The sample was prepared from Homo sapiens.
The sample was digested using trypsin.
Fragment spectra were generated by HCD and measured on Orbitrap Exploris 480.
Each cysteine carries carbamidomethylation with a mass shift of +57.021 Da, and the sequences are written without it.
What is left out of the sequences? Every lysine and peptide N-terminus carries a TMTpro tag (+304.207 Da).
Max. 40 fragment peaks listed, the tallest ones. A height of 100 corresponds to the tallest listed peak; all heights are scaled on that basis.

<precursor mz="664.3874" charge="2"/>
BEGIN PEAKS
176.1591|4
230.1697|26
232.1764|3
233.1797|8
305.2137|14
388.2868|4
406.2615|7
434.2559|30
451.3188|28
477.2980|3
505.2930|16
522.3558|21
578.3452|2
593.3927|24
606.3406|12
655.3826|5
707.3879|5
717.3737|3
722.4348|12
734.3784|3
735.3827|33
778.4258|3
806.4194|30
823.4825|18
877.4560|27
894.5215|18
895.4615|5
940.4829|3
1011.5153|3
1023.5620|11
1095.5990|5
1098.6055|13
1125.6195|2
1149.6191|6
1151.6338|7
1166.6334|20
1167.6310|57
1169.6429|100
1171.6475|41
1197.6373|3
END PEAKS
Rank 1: EATEAAK
Probability: 99%
Modified residues: only the fixed ones; Formula: C45[13C]14H100N10[15N]4O19; Error: -2.8 ppm; Bond coverage: 6 of 6; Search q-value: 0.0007; Stretches of unproven order: none
Identified fragments:
ion	m/z
whole tag	305.2137
a1	406.2615
b1	434.2559
y1	451.3188
a2	477.2980
b2	505.2930
y2	522.3558
a3	578.3452
y3	593.3927
b3	606.3406
parent-H2O²⁺	655.3826
a4	707.3879
b4-H2O	717.3737
y4	722.4348
b4	735.3827
a5	778.4258
b5	806.4194
y5	823.4825
b6	877.4560
y6	894.5215